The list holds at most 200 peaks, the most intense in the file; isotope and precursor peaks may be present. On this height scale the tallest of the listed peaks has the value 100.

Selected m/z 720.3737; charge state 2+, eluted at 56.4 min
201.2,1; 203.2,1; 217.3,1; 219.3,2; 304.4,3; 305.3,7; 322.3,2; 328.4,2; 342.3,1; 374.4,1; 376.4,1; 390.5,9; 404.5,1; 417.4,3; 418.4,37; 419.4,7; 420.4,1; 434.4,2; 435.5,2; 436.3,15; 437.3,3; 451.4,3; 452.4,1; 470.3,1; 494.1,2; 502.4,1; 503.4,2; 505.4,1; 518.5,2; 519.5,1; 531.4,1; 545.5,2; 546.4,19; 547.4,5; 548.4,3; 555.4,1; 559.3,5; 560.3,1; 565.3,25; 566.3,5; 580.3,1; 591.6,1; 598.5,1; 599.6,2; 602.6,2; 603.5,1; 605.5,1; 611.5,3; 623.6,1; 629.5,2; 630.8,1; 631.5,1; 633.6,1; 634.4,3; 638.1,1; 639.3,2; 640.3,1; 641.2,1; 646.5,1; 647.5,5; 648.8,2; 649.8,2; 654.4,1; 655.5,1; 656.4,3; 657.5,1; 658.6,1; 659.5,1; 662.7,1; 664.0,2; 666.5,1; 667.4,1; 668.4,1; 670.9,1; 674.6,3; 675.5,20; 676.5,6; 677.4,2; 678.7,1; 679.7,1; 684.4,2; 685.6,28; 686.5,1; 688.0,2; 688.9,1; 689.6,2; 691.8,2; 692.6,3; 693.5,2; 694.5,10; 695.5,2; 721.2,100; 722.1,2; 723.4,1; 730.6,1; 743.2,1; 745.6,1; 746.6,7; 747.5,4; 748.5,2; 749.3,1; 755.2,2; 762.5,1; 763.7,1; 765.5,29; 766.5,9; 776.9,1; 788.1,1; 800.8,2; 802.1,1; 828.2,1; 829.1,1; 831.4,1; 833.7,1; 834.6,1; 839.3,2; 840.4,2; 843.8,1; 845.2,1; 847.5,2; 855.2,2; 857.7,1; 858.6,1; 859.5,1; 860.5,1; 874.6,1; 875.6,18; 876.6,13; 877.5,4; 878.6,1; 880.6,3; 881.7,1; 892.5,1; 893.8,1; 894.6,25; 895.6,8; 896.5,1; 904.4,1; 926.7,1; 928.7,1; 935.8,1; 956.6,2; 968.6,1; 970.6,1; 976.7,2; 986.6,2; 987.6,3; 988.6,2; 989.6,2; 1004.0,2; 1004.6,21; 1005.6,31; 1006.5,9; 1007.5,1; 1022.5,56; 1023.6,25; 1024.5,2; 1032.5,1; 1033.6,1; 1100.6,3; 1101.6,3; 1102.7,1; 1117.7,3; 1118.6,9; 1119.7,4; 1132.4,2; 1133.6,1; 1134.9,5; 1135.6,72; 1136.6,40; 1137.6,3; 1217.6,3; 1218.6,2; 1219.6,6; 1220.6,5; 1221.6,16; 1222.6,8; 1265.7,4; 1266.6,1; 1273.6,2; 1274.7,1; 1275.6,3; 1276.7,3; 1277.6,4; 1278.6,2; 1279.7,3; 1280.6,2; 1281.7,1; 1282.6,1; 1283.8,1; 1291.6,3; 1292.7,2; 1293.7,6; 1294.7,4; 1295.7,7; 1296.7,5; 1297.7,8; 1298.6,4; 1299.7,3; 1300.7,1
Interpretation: [+304.2054]-IQEAEENFR
Match confidence: 0.99
Close rivals: none in contention
Monoisotopic mass: 1438.7359 Da; Bonds covered: 8 of 8; Precursor neutral mass: 1438.733 Da; Stretches of unproven order: none
Explained peaks: 322.3: y(2), 436.3: y(3), 565.3: y(4), 694.5: y(5), 765.5: y(6), 894.6: y(7), 1022.5: y(8), 418.4: b(1), 546.4: b(2), 675.5: b(3), 746.6: b(4), 875.6: b(5), 1004.6: b(6), 1118.6: b(7), 1265.7: b(8), 305.3: y(2)-NH3, 1005.6: y(8)-NH3, 986.6: b(6)-H2O, 987.6: b(6)-NH3, 1100.6: b(7)-H2O, 1101.6: b(7)-NH3, 390.5: a(1), 518.5: a(2), 647.5: a(3), 437.3: y(3) 13C, 566.3: y(4) 13C, 695.5: y(5) 13C, 766.5: y(6) 13C, 895.6: y(7) 13C, 988.6: b(6)-NH3 13C, 1006.5: y(8)-NH3 13C, 1023.6: y(8) 13C, 1102.7: b(7)-NH3 13C, 1119.7: b(7) 13C, 1266.6: b(8) 13C

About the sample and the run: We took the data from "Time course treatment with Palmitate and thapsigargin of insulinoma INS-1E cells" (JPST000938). Sample source (organism): Rattus rattus. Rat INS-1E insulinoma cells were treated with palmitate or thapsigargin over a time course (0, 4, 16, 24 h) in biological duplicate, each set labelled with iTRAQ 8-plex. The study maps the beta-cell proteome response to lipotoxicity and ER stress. Conditions of this sample: material: INS-1E insulinoma cells; strain: INS-1E. Peptides were produced with trypsin as the protease. The instrument in this experiment was LTQ Orbitrap Velos; ions were fragmented by CID. MS2 resolution: low (0.5 m/z tolerance).